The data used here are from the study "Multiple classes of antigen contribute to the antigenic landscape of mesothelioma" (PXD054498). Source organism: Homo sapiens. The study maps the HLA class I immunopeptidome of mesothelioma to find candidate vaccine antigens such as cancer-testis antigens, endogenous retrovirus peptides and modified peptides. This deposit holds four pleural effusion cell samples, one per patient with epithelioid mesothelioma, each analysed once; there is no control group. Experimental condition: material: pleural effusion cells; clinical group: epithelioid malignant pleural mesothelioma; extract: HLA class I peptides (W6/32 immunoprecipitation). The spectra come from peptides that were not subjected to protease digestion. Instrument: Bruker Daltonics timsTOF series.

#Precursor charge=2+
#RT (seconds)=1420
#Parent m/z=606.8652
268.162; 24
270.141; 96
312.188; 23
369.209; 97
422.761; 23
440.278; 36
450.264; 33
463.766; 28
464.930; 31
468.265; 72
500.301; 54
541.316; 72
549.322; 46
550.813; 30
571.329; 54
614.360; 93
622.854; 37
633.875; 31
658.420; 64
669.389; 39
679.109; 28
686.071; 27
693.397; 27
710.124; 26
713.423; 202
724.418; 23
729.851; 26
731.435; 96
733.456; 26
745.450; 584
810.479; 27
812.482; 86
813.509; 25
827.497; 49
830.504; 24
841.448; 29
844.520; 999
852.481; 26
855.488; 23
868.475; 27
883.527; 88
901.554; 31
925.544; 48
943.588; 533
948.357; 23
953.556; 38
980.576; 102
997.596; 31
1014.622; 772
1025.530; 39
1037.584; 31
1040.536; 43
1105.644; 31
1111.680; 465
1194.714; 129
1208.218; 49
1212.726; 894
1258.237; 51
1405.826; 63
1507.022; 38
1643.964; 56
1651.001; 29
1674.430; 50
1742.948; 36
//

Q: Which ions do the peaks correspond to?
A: 658.420 is y5 | 745.450 is y6 +S | 844.520 is y7 +V | 422.761 is y7++ | 943.588 is y8 +V | 1014.622 is y9 +A | 1111.680 is y10 +P | 270.141 is b3 +TPA | 369.209 is b4 +V | 541.316 is b10++ | 827.497 is y7-NH3 | 997.596 is y9-NH3 | 450.264 is b5-H2O | 1212.726 is parent | 268.162 is internal PAV

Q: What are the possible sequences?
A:
1) TPAVVSERLKI	firm

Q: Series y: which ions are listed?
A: y5, y6, y7, y8, y9 and y10.